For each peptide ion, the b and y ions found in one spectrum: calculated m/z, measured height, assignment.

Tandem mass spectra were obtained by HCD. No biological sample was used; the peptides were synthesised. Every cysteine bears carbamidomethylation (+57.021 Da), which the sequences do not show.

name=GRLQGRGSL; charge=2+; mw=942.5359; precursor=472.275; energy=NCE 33
(730.421,100) y7+
(617.337,69) y6+
(455.272,46) b4+
(489.278,46) y5+
(334.701,38) b6++
(132.102,31) y1+
(214.130,31) b2+
(406.728,23) b8++
(219.134,15) y2+
(512.294,15) b5+
(363.212,8) b7++

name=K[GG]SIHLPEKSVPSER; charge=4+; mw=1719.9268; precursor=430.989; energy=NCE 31
(488.246,100) y4+
(244.627,40) y4++
(514.772,28) y9++
(391.194,18) y3+
(674.347,18) y6+
(580.320,8) b4+
(802.442,8) y7+
(175.119,7) y1+
(571.314,7) y10++
(587.315,7) y5+
(524.301,6) b8++
(401.725,5) y7++
(1028.537,5) y9+
(290.664,3) b4++
(567.817,3) b9++
(639.844,3) y11++
(693.404,3) b5+
(739.902,3) y13++
(931.484,3) y8+
(304.162,2) y2+
(343.517,2) y9+++
(426.898,2) y11+++
(443.261,2) b3+
(460.253,1) b7++
(493.604,1) y13+++
(696.386,1) y12++
(919.500,1) b7+

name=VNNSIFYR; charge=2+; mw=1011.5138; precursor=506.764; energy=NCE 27
(799.410,100) y6+
(485.251,66) y3+
(913.453,48) y7+
(685.367,45) y5+
(598.335,40) y4+
(214.119,39) b2+
(338.182,15) y2+
(175.119,13) y1+
(328.162,8) b3+
(415.194,7) b4+
(457.230,6) y7++
(400.208,1) y6++
(528.278,1) b5+

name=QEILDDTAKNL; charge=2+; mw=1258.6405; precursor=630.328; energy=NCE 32
(258.108,100) b2+
(776.378,83) y7+
(889.463,71) y8+
(374.240,66) y3+
(371.193,52) b3+
(1002.547,42) y9+
(246.145,38) y2+
(661.352,34) y6+
(445.277,22) y4+
(546.325,22) y5+
(564.780,16) b10++
(132.102,13) y1+
(1131.589,8) y10+
(599.304,7) b5+
(886.415,7) b8+
(484.277,5) b4+
(714.330,4) b6+
(815.378,3) b7+
(1014.510,2) b9+

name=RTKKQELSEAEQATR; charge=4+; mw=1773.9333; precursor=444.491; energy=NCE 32
(586.325,100) b10++
(347.204,93) y3+
(475.262,89) y4+
(550.807,70) b9++
(175.119,35) y1+
(276.167,34) y2+
(650.846,32) b11++
(486.285,23) b8++
(442.769,21) b7++
(604.305,18) y5+
(238.135,6) y4++
(391.219,5) b10+++
(884.531,5) b7+
(771.447,4) b6+
(258.156,3) b2+
(367.540,3) b9+++
(675.342,3) y6+
(714.876,3) b12++
(321.706,2) b5++
(324.526,2) b8+++
(971.563,2) b8+
(174.106,1) y3++
(500.599,1) b13+++
(514.346,1) b4+

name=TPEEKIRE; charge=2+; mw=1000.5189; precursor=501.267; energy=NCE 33
(450.743,100) y7++
(803.426,42) y6+
(674.383,36) y5+
(545.341,15) y4+
(199.108,14) b2+
(417.246,10) y3+
(900.479,10) y7+
(304.162,6) y2+
(328.150,5) b3+
(402.217,5) y6++
(427.740,5) b7++
(457.193,1) b4+

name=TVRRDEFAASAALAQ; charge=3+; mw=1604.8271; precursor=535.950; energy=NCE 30
(638.326,100) b12++
(694.868,85) b13++
(730.386,55) b14++
(147.076,49) y1+
(218.114,24) y2+
(602.807,21) b11++
(567.289,4) b10++
(523.773,1) b9++
(628.353,1) b5+

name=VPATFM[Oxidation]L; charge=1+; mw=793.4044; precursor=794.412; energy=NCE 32
(695.343,100) y6+
(279.137,87) y2+
(369.213,64) b4+
(197.128,43) b2+
(426.206,42) y3+
(516.282,41) b5+
(663.317,32) b6+
(268.166,24) b3+
(527.253,17) y4+
(598.291,4) y5+
(132.102,3) y1+

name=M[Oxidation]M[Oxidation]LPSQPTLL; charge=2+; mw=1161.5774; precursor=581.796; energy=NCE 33
(720.305,100) b6+
(408.162,82) b3+
(295.078,58) b2+
(245.186,33) y2+
(443.286,31) y4+
(132.102,13) y1+
(592.247,13) b5+
(918.406,9) b8+
(505.215,5) b4+

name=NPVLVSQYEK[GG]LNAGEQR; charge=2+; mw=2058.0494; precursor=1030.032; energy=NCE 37
(311.171,100) b3+
(1536.740,83) y12+
(212.103,44) b2+
(1029.544,43) y8+
(1321.650,41) y10+
(1635.808,40) y13+
(424.255,38) b4+
(674.322,35) y6+
(787.406,26) y7+
(1158.586,25) y9+
(560.279,19) y5+
(303.178,18) y2+
(1449.708,18) y11+
(489.242,17) y4+
(1748.893,17) y14+
(175.119,15) y1+
(523.324,11) b5+
(1030.520,10) b9+
(432.220,5) y3+

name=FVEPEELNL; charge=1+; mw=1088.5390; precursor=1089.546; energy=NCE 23
(714.367,100) y6+
(844.409,57) b7+
(958.452,24) b8+
(731.325,23) b6+
(843.409,22) y7+
(602.282,6) b5+
(376.187,3) b3+
(247.144,1) b2+
(473.239,1) b4+
(488.271,1) y4+

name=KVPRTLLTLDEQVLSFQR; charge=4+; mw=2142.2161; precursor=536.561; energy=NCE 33
(537.278,100) y4+
(650.362,62) y5+
(569.353,38) b10++
(697.904,32) b12++
(633.874,24) b11++
(450.246,18) y3+
(749.430,15) y6+
(175.119,11) y1+
(511.840,10) b9++
(455.298,9) b8++
(747.438,8) b13++
(303.178,6) y2+
(228.171,5) b2+
(325.685,5) y5++
(404.774,3) b7++
(808.540,3) b7+
(909.588,2) b8+
(1022.672,2) b9+
(1266.742,2) b11+
(269.143,1) y4++
(375.219,1) y6++
(422.919,1) b11+++
(1137.699,1) b10+

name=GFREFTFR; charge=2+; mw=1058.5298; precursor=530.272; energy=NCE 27
(175.119,100) y1+
(885.425,94) b7+
(699.346,81) y5+
(570.303,54) y4+
(738.357,44) b6+
(361.198,26) b3+
(423.235,22) y3+
(490.241,22) b4+
(205.097,20) b2+
(637.309,20) b5+
(322.187,13) y2+
(428.227,5) y6++
(501.761,5) y7++